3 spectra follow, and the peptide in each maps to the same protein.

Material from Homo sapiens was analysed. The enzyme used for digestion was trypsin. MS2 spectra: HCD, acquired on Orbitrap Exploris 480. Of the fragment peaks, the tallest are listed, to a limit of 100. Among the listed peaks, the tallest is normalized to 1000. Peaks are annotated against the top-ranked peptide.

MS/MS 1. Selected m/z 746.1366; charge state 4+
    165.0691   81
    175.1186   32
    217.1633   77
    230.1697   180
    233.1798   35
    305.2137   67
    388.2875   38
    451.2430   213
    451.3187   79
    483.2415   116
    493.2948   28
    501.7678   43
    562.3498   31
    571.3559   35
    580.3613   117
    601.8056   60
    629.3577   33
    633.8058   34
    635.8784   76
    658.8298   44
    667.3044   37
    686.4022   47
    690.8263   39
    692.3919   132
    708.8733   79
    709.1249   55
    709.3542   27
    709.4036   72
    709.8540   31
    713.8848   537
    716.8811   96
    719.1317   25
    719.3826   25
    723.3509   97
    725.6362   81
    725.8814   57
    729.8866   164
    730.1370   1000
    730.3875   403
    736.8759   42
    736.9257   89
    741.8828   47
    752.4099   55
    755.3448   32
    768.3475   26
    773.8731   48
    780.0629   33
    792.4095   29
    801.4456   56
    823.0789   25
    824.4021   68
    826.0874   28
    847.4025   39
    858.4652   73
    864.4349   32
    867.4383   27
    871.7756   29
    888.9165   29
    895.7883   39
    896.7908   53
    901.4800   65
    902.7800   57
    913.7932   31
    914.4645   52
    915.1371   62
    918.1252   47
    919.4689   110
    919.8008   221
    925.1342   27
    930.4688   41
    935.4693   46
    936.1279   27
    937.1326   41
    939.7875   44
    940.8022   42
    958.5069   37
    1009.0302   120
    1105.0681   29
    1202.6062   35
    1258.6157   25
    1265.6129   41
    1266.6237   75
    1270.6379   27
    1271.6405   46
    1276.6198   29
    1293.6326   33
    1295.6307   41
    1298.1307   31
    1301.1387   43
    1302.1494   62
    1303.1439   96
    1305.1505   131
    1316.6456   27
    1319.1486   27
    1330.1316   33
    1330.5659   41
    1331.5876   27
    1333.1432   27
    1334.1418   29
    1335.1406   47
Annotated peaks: 451.3187 [y1 +K[+304.2071]]; 580.3613 [y2 +E]; 709.4036 [y3 +E]; 571.3559 [y4^2 +K[+304.2071]]; 635.8784 [y5^2 +E]; 686.4022 [y6^2 +T]; 736.9257 [y7^2 +T]; 801.4456 [y8^2 +E]; 858.4652 [y9^2 +N]; 958.5069 [y11^2 +AE]; 1009.0302 [y12^2 +T]; 483.2415 [b5^2]; 633.8058 [b8^2 +TAE]; 690.8263 [b9^2 +N]; 755.3448 [b10^2 +E]; 562.3498 [y2-H2O]; 719.3826 [b3-NH3]; 901.4800 [b5-CH4SO]; 1202.6062 [b8-CH4SO]; 1316.6456 [b9-CH4SO]; 730.1370 [precursor-CH4SO^4]; 741.8828 [precursor-NH3^4]; 305.2137 [whole tag]; 730.3875 [precursor-CH4SO^4 M+1]
Rank 1: [+304.2071]-RM[+15.9949]QNDTAENETTEK[+304.2071]EEK[+304.2071]
Confidence in the match: confident, 99%
Other possibilities: none close

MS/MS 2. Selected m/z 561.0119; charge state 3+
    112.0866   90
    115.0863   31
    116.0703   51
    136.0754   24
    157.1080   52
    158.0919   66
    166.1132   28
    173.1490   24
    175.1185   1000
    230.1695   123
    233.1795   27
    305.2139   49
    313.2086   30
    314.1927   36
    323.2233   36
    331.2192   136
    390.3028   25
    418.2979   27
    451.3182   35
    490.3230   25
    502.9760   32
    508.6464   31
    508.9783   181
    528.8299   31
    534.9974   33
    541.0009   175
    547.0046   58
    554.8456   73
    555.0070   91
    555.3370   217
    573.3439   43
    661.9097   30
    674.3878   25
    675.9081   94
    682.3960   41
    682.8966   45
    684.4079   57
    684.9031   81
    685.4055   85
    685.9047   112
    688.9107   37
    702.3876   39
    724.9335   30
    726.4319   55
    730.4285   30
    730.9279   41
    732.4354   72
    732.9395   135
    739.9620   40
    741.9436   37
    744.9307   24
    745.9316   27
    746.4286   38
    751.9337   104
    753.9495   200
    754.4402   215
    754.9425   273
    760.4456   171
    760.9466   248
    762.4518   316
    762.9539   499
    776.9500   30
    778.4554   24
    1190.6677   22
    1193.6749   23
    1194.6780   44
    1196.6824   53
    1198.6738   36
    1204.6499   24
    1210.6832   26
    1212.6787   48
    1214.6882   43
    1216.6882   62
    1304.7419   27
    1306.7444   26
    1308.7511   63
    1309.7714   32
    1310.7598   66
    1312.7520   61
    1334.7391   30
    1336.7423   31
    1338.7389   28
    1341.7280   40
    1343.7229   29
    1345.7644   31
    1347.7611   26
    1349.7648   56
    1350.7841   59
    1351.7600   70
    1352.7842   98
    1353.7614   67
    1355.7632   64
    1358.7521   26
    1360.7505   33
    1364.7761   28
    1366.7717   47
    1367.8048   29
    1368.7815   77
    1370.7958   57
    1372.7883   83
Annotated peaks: 175.1185 [y1 +R]; 331.2192 [y2 +R]; 166.1132 [y2^2]; 573.3439 [y4 +IE]; 702.3876 [y5 +E]; 418.2979 [b1 +[+304.2071]-L]; 490.3230 [b3^2 +K[+304.2071]E]; 554.8456 [b4^2 +E]; 675.9081 [b6^2 +IE]; 157.1080 [y1-H2O]; 158.0919 [y1-NH3]; 313.2086 [y2-H2O]; 314.1927 [y2-NH3]; 390.3028 [a1]; 555.0070 [precursor-H2O^3]; 555.3370 [precursor-NH3^3]; 112.0866 [R-NH3 immonium]; 305.2139 [whole tag]
Rank 1: [+304.2071]-LK[+304.2071]EEIERR
Confidence in the match: probable, 95%
Other possibilities: none close

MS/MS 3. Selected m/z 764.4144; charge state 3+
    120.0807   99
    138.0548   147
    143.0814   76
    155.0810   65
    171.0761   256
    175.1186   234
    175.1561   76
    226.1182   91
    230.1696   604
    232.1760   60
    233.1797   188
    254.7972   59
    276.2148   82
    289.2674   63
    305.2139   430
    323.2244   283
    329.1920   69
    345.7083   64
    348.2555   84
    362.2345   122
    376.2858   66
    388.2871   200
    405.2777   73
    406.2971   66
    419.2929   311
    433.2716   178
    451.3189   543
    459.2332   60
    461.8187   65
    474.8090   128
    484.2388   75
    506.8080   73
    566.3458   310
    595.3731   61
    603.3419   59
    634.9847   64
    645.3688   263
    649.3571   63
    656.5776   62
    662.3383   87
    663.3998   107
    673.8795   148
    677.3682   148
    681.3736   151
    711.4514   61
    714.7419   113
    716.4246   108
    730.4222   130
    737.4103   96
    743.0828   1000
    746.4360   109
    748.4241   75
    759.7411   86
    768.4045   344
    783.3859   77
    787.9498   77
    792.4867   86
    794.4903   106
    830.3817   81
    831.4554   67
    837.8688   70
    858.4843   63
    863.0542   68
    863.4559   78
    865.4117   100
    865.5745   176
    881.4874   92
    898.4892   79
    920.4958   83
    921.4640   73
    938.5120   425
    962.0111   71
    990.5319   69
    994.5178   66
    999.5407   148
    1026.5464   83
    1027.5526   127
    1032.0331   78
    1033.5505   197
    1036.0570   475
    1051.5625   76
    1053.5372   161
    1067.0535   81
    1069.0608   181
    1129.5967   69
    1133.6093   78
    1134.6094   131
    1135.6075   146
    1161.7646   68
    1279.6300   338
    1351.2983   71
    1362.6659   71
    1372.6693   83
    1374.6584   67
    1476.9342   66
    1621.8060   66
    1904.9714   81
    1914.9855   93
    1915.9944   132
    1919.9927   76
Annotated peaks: 451.3189 [y1 +K[+304.2071]]; 566.3458 [y2 +D]; 681.3736 [y3 +D]; 768.4045 [y4 +S]; 881.4874 [y5 +L]; 938.5120 [y6 +G]; 1053.5372 [y7 +D]; 1279.6300 [y9 +PE]; 433.2716 [b1 +[+304.2071]-Q]; 865.5745 [b2 +K[+304.2071]]; 506.8080 [b3^2 +M[+15.9949]]; 677.3682 [b6^2 +PED]; 863.4559 [b10^2]; 920.4958 [y6-H2O]; 1362.6659 [y10-CH4SO]; 405.2777 [a1]; 743.0828 [precursor-CH4SO^3]; 305.2139 [whole tag]
Rank 1: [+304.2071]-QK[+304.2071]M[+15.9949]PEDGLSDDK[+304.2071]
Confidence in the match: confident, 99%
Other possibilities: none close

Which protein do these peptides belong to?
Caldesmon (CALD1, Q05682).

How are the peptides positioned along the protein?
RMQNDTAENETTEKEEK (136-152), LKEEIERR (604-611), QKMPEDGLSDDK (620-631).

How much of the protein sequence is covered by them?
They account for 37 of the protein's 793 residues (5%).